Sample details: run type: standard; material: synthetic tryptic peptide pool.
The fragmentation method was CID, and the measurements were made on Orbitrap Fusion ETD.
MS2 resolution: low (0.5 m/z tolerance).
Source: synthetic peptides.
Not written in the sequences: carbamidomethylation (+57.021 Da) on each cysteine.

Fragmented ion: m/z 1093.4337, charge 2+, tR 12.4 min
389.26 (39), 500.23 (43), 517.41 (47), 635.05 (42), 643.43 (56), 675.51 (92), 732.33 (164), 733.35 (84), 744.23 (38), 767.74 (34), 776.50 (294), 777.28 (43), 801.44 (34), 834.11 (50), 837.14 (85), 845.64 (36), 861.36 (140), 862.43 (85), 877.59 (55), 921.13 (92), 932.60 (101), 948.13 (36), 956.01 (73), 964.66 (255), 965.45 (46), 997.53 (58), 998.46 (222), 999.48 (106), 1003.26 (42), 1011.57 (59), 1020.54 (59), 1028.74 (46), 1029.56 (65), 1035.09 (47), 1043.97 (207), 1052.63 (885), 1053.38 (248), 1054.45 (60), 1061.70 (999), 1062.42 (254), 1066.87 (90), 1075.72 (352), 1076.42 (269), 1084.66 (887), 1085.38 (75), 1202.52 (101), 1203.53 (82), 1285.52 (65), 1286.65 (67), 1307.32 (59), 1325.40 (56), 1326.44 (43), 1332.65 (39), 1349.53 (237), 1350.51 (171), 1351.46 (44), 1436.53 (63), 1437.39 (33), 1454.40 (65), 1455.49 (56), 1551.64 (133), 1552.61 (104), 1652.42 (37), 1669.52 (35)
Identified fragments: y(3) = 389.26 | y(4) = 517.41 | y(6) = 732.33 | y(7) = 861.36 | y(8) = 998.46 | y(10) = 1202.52 | y(11) = 1349.53 | y(11)^2+ = 675.51 | y(13) = 1551.64 | y(13)^2+ = 776.50 | y(16)^2+ = 921.13 | y(17)^2+ = 964.66 | b(6) = 635.05 | b(8) = 837.14 | b(12) = 1325.40 | b(13) = 1454.40 | b(15) = 1669.52 | y(4)-17 = 500.23 | b(12)-18 = 1307.32 | b(13)-18 = 1436.53 | parent-18^2+ = 1084.66 | y(6) isotope = 733.35 | y(7) isotope = 862.43 | y(8) isotope = 999.48 | y(10) isotope = 1203.53 | b(12) isotope = 1326.44 | y(11) isotope = 1350.51 | b(13)-18 isotope = 1437.39 | b(13) isotope = 1455.49 | y(13) isotope = 1552.61
Likeliest peptide: EESSSDSDM[Oxidation]GFHESQQNQK
Estimated probability: 0.99
Elemental formula: C85H128N26O40S
Calculated monoisotopic mass: 2184.8502 Da
Mass error: +1.2 ppm
Share of listed intensity explained: 46%
Bond coverage: 10 of 18
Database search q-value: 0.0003